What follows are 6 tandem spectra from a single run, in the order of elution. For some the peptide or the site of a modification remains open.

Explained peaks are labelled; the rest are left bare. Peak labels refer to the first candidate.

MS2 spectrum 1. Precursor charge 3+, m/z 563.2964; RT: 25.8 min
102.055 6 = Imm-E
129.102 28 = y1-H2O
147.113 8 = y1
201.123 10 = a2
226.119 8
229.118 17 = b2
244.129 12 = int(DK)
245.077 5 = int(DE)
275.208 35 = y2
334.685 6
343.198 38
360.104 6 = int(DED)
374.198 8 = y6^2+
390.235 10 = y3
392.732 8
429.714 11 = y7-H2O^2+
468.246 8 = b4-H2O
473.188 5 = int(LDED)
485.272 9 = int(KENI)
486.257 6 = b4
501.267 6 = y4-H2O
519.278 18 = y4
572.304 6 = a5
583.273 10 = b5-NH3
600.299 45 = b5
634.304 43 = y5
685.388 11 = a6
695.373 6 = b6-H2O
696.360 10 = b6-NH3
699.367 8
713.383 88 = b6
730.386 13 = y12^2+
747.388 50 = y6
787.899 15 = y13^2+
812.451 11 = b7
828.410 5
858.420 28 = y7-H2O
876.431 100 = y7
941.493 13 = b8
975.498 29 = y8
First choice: LDKENIVELDEDKK
Confidence in the match: 99%
Cleavages seen: 12 of 13
Precursor neutral mass: 1686.867 Da

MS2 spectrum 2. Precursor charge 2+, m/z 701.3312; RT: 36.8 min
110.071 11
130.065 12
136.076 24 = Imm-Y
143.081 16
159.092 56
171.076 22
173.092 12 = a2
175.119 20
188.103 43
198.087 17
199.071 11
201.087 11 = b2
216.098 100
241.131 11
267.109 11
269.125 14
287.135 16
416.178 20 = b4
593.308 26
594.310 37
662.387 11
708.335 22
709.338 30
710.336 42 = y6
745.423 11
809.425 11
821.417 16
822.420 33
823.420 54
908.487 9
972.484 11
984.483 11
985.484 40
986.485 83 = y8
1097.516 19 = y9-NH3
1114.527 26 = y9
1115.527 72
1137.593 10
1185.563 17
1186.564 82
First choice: EASQLYSSLM[+15.9949]EK
Confidence in the match: 80%
Lower-ranked matches: EASQYLSSLM[+15.9949]EK, 5%
These differ by one swap of neighbours.
Precursor neutral mass: 1400.648 Da
Likely co-fragmented peptide: NTAEYIDSVMTR (2+, m/z 700.33): y1 = 175.119, b2 = 216.098, b3 = 287.135, y5 = 593.308, y6 = 708.335, y7 = 821.417, y8 = 984.483

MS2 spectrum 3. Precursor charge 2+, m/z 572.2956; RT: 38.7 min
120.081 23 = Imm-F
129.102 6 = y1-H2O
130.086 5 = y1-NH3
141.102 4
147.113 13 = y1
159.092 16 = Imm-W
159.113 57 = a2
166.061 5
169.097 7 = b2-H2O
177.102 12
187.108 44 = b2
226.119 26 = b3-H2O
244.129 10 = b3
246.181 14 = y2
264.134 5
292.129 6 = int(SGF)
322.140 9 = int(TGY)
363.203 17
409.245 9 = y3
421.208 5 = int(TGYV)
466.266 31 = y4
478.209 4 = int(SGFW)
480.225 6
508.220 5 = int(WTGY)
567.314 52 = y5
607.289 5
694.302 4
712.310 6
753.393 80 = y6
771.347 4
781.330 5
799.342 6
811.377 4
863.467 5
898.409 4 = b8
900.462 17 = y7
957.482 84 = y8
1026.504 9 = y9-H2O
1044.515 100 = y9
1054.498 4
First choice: VSGFWTGYVK
Confidence in the match: 99%
Cleavages seen: 9 of 9
Precursor neutral mass: 1142.577 Da

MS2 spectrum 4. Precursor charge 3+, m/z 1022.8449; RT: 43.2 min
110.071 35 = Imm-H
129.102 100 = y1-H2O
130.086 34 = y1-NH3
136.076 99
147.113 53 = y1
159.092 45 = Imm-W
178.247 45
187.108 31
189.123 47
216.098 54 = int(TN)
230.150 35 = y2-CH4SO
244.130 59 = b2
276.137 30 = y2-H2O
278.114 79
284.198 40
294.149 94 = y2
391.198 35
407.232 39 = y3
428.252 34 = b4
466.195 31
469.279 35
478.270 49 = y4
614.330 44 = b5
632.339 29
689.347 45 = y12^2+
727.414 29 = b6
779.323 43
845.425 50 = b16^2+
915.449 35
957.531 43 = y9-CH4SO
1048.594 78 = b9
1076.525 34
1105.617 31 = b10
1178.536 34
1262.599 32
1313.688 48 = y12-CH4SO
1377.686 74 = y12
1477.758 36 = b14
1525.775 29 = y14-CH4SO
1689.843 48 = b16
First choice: KDLAWIALHGPMGSPDPMQTNQSIAIM[+15.9949]K
Confidence in the match: 90%
Cleavages seen: 12 of 27
Precursor neutral mass: 3065.513 Da

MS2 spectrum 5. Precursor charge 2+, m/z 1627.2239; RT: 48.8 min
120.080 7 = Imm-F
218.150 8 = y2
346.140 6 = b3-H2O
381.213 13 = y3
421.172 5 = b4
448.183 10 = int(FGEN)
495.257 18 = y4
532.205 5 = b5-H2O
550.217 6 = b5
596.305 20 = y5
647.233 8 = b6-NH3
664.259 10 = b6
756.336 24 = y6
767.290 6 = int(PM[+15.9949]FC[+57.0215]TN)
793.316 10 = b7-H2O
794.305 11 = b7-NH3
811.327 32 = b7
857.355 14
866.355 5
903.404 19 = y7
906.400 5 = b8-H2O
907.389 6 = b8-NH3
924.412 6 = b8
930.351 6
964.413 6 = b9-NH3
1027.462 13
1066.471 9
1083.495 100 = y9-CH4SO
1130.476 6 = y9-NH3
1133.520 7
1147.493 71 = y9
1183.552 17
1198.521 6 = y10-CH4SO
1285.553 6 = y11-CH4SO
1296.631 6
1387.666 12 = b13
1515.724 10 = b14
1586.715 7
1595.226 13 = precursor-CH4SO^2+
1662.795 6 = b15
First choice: DTFGENFIGVGIHQFNQSDPM[+15.9949]FC[+57.0215]TNYAK
Confidence in the match: 99%
Cleavages seen: 15 of 27
Precursor neutral mass: 3252.433 Da

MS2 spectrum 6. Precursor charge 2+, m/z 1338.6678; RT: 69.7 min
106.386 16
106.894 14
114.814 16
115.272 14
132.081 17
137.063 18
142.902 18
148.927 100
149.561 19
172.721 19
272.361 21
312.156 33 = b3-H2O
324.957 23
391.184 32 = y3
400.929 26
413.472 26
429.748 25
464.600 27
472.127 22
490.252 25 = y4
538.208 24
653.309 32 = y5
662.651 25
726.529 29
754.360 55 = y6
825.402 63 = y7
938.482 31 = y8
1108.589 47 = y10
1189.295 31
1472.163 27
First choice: IESYGTVDELNSFIGLLATYVDEK
Confidence in the match: 90%
Cleavages seen: 7 of 23
Precursor neutral mass: 2675.321 Da

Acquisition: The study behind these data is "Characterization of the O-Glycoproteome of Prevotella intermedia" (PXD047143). The sample is from Prevotella intermedia ATCC 25611 = DSM 20706. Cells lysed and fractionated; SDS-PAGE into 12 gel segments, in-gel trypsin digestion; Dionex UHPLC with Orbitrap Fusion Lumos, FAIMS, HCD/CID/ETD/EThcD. Experimental condition: strain: ATCC 25611. Proteins were proteolysed with trypsin. Instrument: Orbitrap Fusion Lumos.